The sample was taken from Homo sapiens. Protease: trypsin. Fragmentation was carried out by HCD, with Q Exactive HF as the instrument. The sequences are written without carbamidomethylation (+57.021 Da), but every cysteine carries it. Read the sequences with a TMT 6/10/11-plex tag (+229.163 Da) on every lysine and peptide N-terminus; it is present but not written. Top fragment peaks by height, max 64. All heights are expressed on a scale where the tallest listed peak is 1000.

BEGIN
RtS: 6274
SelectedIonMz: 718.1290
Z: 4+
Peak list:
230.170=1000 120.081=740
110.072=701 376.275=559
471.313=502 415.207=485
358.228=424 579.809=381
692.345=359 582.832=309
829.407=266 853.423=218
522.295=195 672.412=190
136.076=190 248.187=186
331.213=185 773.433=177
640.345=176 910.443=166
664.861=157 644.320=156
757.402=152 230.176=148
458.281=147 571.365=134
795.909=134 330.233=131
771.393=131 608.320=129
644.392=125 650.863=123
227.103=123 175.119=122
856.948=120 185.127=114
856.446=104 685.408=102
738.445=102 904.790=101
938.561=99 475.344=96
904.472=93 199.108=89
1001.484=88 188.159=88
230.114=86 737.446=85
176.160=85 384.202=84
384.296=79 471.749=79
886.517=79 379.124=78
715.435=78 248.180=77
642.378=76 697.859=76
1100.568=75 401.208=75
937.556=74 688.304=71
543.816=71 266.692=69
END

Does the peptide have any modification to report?
Nope.

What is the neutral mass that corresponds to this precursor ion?
The calculation (m/z − 1.00728) × 4 returns 2868.487 Da.

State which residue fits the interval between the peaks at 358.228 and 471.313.
The residue mass of leucine or isoleucine (L/I) is 113.084, which matches the gap of 113.085.

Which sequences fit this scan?
1. QLPFRGDDGIFDDNFIEERK | 99%

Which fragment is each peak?
  230.17 tag ion
  120.08 Imm-F
  376.28 y1
  471.31 b2
  358.23 b1
  579.81 b8 2+
  582.83 y7 2+
  853.42 b13 2+
  522.30 b7 2+
  331.21 y3 2+
  773.43 y4-NH3
  640.35 y8 2+
  910.44 b14 2+
  664.86 b10 2+
  795.91 b12 2+
  330.23 a1
  771.39 y10 2+
  608.32 b9 2+
  644.39 y3-NH3
  856.95 y12 2+ isotope
  856.45 y12 2+
  886.52 y5-NH3
  715.44 b4
  697.86 y9 2+
  688.30 PFRGDD internal
  266.69 y2 2+

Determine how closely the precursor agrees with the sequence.
Theoretical m/z 718.1276; mass error +2.0 ppm.

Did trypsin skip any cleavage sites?
Missed cleavage count: 2; located after R5 and R19.

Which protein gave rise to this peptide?
Sorting nexin-3 (SNX3, O60493), residues 100 to 119.

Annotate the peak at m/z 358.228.
The signal at m/z 358.228 is annotated b1: the first residue (Q), charge 1+.